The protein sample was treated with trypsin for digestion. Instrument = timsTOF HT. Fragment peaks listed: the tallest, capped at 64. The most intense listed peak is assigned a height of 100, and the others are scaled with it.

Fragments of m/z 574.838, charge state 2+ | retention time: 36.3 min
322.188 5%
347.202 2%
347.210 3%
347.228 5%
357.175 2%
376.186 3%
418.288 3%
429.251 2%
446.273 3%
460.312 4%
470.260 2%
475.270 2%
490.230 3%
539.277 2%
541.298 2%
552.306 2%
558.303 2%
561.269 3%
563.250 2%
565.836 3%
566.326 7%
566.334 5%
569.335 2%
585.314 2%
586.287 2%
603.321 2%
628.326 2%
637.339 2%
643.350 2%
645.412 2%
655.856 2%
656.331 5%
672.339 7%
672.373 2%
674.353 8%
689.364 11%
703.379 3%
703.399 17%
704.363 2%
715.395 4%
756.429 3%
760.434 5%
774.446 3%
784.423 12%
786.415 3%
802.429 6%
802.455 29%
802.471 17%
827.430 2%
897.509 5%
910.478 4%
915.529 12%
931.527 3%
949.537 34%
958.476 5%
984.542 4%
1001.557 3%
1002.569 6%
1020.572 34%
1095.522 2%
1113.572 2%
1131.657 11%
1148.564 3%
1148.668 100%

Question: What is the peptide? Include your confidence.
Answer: KAFVENLLSK, probability 99%

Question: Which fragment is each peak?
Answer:
| m/z | ion |
|---|---|
| 1148.668 | precursor |
| 949.537 | y8 |
| 1020.572 | y9 |
| 802.455 | b7 |
| 703.399 | y6 |
| 802.471 | y7 |
| 784.423 | b7-H2O |
| 915.529 | b8 |
| 689.364 | b6 |
| 672.339 | b6-NH3 |
| 566.326 | precursor-NH3^2 |
| 1002.569 | b9 |
| 347.228 | y3 |
| 897.509 | b8-H2O |
| 984.542 | b9-H2O |
| 460.312 | y4 |
| 376.186 | int. FVE |
| 774.446 | a7 |
| 446.273 | b4 |
| 565.836 | precursor-H2O^2 |
| 931.527 | y8-H2O |
| 490.230 | int. FVEN |
| 347.210 | b3 |
| 470.260 | int. ENLL |
| 429.251 | b4-NH3 |
| 475.270 | y8^2 |
| 357.175 | int. ENL |
| 558.303 | b5-NH3 |

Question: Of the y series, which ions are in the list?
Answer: y3, y4, y6, y7, y8 and y9.

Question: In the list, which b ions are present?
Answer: b3, b4, b6, b7, b8 and b9.